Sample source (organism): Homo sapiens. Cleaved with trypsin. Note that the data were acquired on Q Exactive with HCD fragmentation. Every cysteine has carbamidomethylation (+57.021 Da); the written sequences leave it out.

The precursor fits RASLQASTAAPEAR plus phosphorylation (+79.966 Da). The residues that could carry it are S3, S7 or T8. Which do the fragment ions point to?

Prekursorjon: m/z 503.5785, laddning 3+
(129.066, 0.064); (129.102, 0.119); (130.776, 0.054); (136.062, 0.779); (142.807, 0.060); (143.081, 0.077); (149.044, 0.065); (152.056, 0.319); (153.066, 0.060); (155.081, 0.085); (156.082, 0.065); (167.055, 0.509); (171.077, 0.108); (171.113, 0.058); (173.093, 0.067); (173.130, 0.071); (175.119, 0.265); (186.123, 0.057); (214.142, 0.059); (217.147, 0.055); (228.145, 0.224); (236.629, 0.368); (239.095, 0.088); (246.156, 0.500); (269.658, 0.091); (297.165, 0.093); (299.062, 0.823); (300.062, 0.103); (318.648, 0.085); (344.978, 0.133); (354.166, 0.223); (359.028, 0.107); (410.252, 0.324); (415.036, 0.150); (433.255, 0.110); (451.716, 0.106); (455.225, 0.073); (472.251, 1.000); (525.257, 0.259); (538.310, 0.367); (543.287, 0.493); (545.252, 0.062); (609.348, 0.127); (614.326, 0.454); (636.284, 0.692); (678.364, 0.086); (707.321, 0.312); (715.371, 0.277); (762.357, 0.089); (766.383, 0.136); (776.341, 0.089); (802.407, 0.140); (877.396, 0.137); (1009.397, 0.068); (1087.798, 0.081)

The peptide is RAS(+79.97)LQASTAAPEAR; the site is S3. On the basis of b6++ at 354.166, b5 at 636.284 and b6 at 707.321, the site that fits is S3, not S7. It is S3, and not T8, that fits b5 at 636.284, b6 at 707.321 and y7 at 715.371.

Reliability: 99%
Ion assignments: y1 175.119, y2 246.156, y4 472.251, y4++ 236.629, y5 543.287, y6 614.326, y7 715.371, y8 802.407, b2 228.145, b5 636.284, b5++ 318.648, b6 707.321, b6++ 354.166, y4-NH3 455.225, b3-H3PO4 297.165, b4-H3PO4 410.252, b5-H3PO4 538.310, b5-H3PO4++ 269.658, b6-H3PO4 609.348, b7-H2O 776.341, b8-H2O 877.396, internal AA 143.081, internal TA-H2O 155.081, internal TA 173.093